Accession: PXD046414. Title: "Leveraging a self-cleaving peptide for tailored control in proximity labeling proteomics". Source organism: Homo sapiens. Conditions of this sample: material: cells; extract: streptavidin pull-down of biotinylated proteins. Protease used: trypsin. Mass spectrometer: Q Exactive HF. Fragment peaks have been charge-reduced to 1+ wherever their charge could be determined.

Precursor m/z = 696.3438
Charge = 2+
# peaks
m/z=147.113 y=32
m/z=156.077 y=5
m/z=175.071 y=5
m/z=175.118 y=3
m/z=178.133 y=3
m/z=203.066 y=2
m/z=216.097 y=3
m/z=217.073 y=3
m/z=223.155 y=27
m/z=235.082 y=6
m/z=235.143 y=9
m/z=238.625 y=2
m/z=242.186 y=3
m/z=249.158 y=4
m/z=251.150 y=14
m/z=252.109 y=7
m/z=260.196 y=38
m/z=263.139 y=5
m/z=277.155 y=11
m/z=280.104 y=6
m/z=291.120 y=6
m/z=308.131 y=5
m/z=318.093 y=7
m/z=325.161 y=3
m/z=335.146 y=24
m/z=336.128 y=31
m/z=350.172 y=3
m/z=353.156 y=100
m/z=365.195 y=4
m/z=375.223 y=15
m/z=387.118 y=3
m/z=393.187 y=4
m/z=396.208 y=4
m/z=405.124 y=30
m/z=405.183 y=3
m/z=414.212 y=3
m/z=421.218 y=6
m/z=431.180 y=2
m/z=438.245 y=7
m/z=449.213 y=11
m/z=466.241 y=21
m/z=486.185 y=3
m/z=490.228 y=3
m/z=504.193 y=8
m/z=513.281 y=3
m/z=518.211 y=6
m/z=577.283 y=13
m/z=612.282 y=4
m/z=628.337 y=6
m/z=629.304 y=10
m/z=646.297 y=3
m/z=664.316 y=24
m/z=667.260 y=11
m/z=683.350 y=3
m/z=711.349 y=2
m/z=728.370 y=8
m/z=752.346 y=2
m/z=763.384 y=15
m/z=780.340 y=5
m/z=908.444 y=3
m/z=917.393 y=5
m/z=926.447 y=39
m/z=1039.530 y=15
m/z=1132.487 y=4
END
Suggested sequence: TNHIYVSSDDIK - near certain
Cleavages seen: 9 of 11
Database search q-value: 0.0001
Species: Homo sapiens
Neutral mass: 1390.673 Da
Order not shown by the fragments: T1-N2, S8-D9
Fragment ions:
* 147.113 = y1
* 175.071 = int. SS
* 203.066 = int. SD
* 216.097 = b2
* 223.155 = int. HI-CO
* 235.143 = int. YV-CO
* 242.186 = y2-H2O
* 249.158 = int. IY-CO
* 251.150 = int. HI
* 252.109 = int. NH
* 260.196 = y2
* 263.139 = int. YV
* 277.155 = int. IY
* 318.093 = int. SDD
* 325.161 = a3
* 335.146 = b3-H2O
* 336.128 = b3-NH3
* 350.172 = int. YVS
* 353.156 = b3
* 365.195 = int. NHI
* 375.223 = y3
* 405.124 = int. SSDD
* 414.212 = int. HIY
* 431.180 = int. SDDI
* 438.245 = a4
* 449.213 = b4-NH3
* 466.241 = b4
* 513.281 = int. HIYV
* 577.283 = y5
* 612.282 = b5-NH3
* 629.304 = b5
* 646.297 = y6-H2O
* 664.316 = y6
* 711.349 = b6-NH3
* 728.370 = b6
* 763.384 = y7
* 908.444 = y8-H2O
* 926.447 = y8
* 1039.530 = y9
* 1132.487 = b10